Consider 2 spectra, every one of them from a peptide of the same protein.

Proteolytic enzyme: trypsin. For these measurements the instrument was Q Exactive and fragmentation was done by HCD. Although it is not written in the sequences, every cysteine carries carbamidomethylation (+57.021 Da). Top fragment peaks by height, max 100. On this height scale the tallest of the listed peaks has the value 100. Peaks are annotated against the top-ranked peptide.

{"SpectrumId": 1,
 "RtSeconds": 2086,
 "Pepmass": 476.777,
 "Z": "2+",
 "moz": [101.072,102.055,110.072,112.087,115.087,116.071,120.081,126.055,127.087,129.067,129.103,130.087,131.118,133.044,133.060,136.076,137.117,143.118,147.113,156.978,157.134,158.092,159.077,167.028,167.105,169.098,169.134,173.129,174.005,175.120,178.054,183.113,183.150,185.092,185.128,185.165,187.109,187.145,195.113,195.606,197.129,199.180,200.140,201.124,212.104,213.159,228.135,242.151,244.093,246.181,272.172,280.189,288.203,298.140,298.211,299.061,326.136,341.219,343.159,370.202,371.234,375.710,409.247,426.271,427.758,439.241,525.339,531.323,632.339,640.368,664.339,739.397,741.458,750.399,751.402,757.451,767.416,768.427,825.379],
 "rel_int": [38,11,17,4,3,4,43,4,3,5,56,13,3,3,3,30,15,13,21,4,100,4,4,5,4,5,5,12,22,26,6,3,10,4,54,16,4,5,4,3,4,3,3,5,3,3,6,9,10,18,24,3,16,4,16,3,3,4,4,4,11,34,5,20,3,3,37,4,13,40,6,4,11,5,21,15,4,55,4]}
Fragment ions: 298.211 -> y2, 426.271 -> y3, 525.339 -> y4, 640.368 -> y5, 185.128 -> b2, 768.427 -> b7, 409.247 -> y3-NH3, 375.710 -> y6-H2O++, 751.402 -> b7-NH3, 157.134 -> a2, 341.219 -> int(VQI), 343.159 -> int(QDV), 101.072 -> imm(Q)
Peptide call: ALQDVQIR(+10) (0.99)

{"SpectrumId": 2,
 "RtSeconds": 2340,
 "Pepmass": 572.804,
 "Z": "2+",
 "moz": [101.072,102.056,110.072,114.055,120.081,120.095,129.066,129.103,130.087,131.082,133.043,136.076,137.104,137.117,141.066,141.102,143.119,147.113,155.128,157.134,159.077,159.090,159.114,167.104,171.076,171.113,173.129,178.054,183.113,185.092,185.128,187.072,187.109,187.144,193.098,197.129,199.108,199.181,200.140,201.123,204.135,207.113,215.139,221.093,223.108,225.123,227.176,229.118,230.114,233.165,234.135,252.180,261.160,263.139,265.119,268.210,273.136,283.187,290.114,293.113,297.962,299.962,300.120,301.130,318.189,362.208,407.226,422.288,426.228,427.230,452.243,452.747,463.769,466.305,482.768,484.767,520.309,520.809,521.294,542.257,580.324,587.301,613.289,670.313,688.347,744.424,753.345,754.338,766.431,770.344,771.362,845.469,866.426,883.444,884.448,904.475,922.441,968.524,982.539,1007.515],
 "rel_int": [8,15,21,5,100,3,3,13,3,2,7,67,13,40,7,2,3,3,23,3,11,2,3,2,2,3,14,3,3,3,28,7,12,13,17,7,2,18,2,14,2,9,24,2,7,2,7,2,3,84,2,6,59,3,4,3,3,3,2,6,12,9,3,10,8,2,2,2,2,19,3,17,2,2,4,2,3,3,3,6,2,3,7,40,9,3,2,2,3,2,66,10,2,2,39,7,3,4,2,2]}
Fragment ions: 185.128 -> y1, 427.230 -> y3, 542.257 -> y4, 613.289 -> y5, 670.313 -> y6, 771.362 -> y7, 884.448 -> y8, 261.160 -> b2, 754.338 -> y7-NH3, 233.165 -> a2, 129.066 -> int(GA), 131.082 -> int(TG-CO), 141.066 -> int(TG-H2O), 159.077 -> int(TG), 187.072 -> int(AD), 187.144 -> int(IT-CO), 197.129 -> int(IT-H2O), 199.181 -> int(LI-CO), 215.139 -> int(IT), 227.176 -> int(LI), 230.114 -> int(TGA), 101.072 -> imm(Q), 120.081 -> imm(F)
Peptide call: FLITGADQNR(+10) (0.99)

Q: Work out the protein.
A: Enhancer of mRNA-decapping protein 4 (EDC4, Q6P2E9, Homo sapiens).

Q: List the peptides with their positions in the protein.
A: FLITGADQNR (369-378), ALQDVQIR (515-522).

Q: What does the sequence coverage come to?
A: 18 of 1401 residues (1%).